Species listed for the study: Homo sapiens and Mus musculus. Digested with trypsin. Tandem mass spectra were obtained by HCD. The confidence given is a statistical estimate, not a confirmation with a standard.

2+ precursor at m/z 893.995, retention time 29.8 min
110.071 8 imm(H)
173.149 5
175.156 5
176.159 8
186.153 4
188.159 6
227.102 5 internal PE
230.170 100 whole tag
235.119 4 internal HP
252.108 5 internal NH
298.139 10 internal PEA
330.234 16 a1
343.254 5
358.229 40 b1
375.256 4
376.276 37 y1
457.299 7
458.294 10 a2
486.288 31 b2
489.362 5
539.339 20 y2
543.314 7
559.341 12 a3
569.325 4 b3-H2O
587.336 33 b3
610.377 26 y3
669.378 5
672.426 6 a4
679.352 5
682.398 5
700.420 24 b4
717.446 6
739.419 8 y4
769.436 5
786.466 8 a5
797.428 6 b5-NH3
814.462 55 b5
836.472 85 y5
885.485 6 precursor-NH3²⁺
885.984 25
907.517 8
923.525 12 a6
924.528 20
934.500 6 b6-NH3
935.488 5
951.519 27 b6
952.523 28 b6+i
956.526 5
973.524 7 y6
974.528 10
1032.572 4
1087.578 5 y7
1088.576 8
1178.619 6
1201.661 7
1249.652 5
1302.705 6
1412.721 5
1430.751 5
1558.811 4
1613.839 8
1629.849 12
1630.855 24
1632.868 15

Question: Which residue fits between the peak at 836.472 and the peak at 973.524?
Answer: The distance between the peaks is 137.052, which fits the residue mass of histidine (H), 137.059.

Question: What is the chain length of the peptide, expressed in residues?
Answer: Peptide length = 11 residues.

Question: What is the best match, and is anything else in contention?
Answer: [TMT6plex]-QQTLNHPEAYK[TMT6plex], probability 99%

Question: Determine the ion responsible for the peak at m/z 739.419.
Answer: It is y4 at m/z 739.419: the last 4 residues (EAYK), charge 1+.

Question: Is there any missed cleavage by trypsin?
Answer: Zero missed sites.

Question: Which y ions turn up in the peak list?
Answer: y1, y2, y3, y4, y5, y6 and y7.